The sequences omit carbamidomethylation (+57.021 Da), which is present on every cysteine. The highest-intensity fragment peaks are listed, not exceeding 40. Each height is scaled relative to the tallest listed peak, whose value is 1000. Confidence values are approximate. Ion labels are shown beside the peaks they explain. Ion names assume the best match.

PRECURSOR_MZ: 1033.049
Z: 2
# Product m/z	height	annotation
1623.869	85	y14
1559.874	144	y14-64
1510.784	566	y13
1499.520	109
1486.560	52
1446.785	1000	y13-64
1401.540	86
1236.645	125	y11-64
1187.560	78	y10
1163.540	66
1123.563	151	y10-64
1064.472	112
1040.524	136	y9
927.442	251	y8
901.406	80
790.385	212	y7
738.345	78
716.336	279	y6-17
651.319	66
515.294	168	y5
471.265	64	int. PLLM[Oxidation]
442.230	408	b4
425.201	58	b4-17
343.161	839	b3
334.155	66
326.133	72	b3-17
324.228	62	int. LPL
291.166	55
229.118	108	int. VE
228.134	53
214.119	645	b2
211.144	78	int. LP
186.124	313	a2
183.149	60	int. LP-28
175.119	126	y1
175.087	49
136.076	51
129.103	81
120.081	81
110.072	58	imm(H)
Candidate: NVEVLPLLM[Oxidation]IHGW[Dioxidation]PGSVR
How sure: 90%
Monoisotopic mass: 2064.0826 Da; Matched intensity: 85%; From protein: Epoxide hydrolase (LOC118279322, A0A9R0ET01); Location: 141-158; Protein's organism: Spodoptera frugiperda; Precursor neutral mass: 2064.083 Da

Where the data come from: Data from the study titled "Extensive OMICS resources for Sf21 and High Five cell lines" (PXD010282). Species in the dataset: Spodoptera frugiperda and Trichoplusia ni. Conditions of this sample: strain: Sf21; material: cells; extract: tryptic peptides, high pH reversed-phase prefractionated; method: MaxQuant Andromeda peak list, HCD FTMS. Enzymatic digestion was performed using trypsin. Where isotope peaks gave a fragment's charge, it was converted to its singly charged m/z.